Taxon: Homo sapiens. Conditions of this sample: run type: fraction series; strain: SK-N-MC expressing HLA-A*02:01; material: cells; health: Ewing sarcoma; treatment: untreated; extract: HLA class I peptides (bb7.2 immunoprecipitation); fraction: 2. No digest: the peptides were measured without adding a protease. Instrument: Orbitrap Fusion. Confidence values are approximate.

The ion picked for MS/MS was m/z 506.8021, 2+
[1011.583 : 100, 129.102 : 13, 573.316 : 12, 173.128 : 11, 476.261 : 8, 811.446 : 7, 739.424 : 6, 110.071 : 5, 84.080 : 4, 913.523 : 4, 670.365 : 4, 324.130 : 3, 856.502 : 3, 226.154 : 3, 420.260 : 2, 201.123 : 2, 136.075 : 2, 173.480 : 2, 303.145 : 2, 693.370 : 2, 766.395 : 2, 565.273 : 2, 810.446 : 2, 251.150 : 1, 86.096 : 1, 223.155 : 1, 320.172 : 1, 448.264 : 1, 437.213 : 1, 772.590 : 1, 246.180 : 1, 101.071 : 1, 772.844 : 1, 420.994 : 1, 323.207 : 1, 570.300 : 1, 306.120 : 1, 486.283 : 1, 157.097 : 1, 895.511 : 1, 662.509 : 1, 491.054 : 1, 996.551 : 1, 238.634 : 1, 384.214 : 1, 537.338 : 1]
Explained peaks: y2 +KV = 246.180; y5 +PPP = 537.338; y7 +YR = 856.502; b2 +GV = 157.097; b4 +YR = 476.261; b4^2 = 238.634; b5 +P = 573.316; b6 +P = 670.365; b7^2 +P = 384.214; b8 +K = 895.511; b8^2 = 448.264; a2 = 129.102; int PPK = 323.207; int PPPK = 420.260; imm(K-17) = 84.080; imm(Y) = 136.075
ID: GVYRPPPKV
Conf.: 98%
Modified residues: none; Theoretical neutral mass: 1011.5866 Da; Precursor error: +3.1 ppm; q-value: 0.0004; Protein match: rRNA 2'-O-methyltransferase fibrillarin (FBL, P22087); Location: 311-319; Measured neutral mass: 1011.590 Da; Stretches of unproven order: G1-V2, Y3-R4